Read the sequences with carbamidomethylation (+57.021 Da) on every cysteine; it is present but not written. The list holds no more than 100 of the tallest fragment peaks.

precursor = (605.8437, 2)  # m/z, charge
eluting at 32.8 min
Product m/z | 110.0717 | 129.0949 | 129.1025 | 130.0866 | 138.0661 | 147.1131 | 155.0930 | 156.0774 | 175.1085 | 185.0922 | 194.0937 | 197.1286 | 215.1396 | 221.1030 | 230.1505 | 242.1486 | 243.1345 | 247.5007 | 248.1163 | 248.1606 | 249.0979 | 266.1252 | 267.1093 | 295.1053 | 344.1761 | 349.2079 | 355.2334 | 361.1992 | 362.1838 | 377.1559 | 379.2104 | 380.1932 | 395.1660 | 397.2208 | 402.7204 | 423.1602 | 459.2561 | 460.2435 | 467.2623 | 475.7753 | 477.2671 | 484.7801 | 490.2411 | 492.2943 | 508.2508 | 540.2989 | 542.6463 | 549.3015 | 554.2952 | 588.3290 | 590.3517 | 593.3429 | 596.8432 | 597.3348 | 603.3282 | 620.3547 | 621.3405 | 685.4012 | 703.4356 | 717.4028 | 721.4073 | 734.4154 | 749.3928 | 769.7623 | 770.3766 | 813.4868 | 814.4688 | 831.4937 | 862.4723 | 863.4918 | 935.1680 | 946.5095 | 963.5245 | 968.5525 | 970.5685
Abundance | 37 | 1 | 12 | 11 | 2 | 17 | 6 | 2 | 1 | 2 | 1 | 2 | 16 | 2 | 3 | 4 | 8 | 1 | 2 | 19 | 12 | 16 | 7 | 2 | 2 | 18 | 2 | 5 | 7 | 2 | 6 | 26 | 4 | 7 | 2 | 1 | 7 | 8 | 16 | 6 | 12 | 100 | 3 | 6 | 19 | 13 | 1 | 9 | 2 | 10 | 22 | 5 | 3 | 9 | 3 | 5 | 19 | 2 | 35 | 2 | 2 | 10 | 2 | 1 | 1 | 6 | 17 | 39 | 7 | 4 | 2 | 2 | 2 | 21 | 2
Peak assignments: y_8++ at 484.78; y_7 at 831.49; immonium H at 110.07; y_6 at 703.44; b_3 at 380.19; y_5 at 590.35; y_8 at 968.55; y_2 at 248.16; b_5 at 621.34; b_4 at 508.25; y_3 at 349.21; y_7-NH3 at 814.47; y_1 at 147.11; HQ internal at 266.13; a_2 at 215.14; y_9-H2O++ at 540.30; y_4 at 477.27; EH-H2O internal at 249.10; y_1-H2O at 129.10; y_1-NH3 at 130.09; b_6 at 734.42; precursor-NH3++ at 597.33; y_9++ at 549.30; b_2 at 243.13; y_4-NH3 at 460.24; b_3-H2O at 362.18; EH internal at 267.11; b_7 at 862.47; y_4-H2O at 459.26; HQLL internal at 492.29; y_8-H2O++ at 475.78; y_7-H2O at 813.49; HQL internal at 379.21; a_5 at 593.34; EHQ internal at 395.17; QL internal at 242.15; y_2-H2O at 230.15; b_5-H2O at 603.33; precursor-H2O++ at 596.84; b_4-H2O at 490.24; QLL internal at 355.23; EHQ-H2O internal at 377.16; b_8 at 963.52
Candidate: LEHQLLQTTK
Conf.: 99%
PTMs: none
Molecular formula: C53H91N15O17
Theoretical neutral mass: 1209.6717 Da
Precursor error: +0.9 ppm
Source protein: Thioredoxin domain-containing protein 9 (TXNDC9, O14530)
Taxon: Homo sapiens
Order not shown by the fragments: none

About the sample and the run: The biological source of the sample is Homo sapiens. MS2 fragmentation method: HCD.